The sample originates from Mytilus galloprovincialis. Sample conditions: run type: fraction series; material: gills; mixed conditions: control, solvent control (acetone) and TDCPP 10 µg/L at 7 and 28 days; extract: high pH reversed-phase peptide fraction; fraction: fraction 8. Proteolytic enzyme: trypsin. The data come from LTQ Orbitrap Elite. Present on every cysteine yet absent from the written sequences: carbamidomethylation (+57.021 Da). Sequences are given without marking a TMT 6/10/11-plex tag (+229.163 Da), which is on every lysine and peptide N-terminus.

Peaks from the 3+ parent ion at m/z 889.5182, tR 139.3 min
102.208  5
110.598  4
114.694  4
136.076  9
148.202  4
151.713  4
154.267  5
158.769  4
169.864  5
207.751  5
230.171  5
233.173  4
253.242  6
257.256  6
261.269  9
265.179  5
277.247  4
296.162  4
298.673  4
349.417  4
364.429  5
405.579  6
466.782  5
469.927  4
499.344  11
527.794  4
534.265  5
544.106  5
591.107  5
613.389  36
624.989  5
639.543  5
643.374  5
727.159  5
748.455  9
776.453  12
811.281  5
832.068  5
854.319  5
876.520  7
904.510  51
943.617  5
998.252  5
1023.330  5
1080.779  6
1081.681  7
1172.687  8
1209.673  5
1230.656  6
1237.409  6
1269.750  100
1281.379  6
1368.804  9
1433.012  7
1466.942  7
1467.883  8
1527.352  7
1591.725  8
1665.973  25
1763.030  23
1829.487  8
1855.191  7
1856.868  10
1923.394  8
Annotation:
943.617: y(6)
1172.687: y(9)
1269.750: y(10)
1368.804: y(11)
1467.883: y(12)
1665.973: y(14)
1763.030: y(15)
499.344: b(3)
613.389: b(4)
776.453: b(5)
904.510: b(6)
748.455: a(5)
296.162: internal PPT
136.076: imm. Y
230.171: cleaved tag
Top candidate: VGINYQPPTVVPGGDLAKVQR
Confidence: 99%
Alternatives: -
Mods: only the fixed ones; Mass error: +0.2 ppm; Matched intensity: 54%; Cleavages seen: 10 of 20; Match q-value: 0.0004; Observed mass: 2665.533 Da